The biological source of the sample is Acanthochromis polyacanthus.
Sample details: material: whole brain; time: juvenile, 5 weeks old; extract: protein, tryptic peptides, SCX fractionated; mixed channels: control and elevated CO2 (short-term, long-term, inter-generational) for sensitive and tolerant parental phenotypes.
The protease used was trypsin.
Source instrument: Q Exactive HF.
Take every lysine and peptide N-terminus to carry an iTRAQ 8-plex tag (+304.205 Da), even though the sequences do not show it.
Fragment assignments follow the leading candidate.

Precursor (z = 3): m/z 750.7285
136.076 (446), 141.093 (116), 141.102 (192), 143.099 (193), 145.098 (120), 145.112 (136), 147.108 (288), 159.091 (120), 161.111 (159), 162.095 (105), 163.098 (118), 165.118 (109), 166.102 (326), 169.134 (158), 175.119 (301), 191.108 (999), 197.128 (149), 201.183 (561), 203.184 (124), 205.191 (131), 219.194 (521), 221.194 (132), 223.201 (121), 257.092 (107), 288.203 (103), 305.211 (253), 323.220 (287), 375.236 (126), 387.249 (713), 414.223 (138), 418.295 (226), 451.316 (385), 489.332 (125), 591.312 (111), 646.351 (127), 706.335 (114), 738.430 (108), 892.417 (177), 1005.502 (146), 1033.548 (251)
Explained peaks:
y1 +R: 175.119
y2 +I: 288.203
y3 +S: 375.236
y5 +TD: 591.312
y6 +D: 706.335
y7 +W: 892.417
y8 +I: 1005.502
b1 +I: 418.295
b2 +A: 489.332
b8: 1033.548
immonium W: 159.091
intact tag: 305.211
Assignment: IAVGSDADLVIWDTDSIR (90%)
Formula: C92[13C]7H160N25[15N]O33 | Calculated mass: 2249.1846 Da | Mass error: -9.3 ppm | Intensity explained: 23% | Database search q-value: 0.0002 | Observed mass: 2249.164 Da | Order taken from the database: V3-D8, L9-V10, T14-D15